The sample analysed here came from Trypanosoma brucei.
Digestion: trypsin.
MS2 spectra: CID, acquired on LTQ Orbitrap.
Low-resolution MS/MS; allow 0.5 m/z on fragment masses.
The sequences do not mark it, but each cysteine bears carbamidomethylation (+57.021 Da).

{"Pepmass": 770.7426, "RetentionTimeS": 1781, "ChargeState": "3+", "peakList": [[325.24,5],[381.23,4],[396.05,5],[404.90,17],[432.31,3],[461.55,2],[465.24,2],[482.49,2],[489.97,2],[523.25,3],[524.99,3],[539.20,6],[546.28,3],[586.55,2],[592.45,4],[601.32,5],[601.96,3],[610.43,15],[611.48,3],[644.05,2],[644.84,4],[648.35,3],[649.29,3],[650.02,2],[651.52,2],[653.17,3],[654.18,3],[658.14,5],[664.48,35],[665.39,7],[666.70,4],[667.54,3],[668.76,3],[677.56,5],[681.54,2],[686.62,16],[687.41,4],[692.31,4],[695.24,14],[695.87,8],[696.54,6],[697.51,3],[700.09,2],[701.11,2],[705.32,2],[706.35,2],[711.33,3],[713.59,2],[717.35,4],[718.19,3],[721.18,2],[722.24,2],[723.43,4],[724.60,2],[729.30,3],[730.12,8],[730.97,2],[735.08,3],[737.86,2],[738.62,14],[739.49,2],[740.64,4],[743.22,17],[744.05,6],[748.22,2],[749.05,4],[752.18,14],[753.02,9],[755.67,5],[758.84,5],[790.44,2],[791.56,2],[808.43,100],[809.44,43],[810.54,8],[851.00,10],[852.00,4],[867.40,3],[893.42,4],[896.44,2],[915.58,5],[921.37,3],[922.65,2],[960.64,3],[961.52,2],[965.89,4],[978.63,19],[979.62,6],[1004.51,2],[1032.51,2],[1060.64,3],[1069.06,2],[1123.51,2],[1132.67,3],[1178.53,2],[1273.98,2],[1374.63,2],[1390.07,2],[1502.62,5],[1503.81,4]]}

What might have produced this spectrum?
CGYTKPTPVQSLGIPTALNHR
P(correct): 99%

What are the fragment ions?
b3 381.23, b7²⁺ or y7²⁺ 404.90, b13-H2O²⁺ 686.62, b13²⁺ or y13-NH3²⁺ 695.24, y6 711.33, b14-H2O²⁺ or y14-H2O²⁺ 743.22, y14²⁺ or b14²⁺ 752.18, y7 or b7 808.43, y16²⁺ or b16²⁺ 851.00, y9-H2O 960.64, y9-H2O+i 961.52, y9 978.63, y9+i 979.62, b9 1004.51, b10 1132.67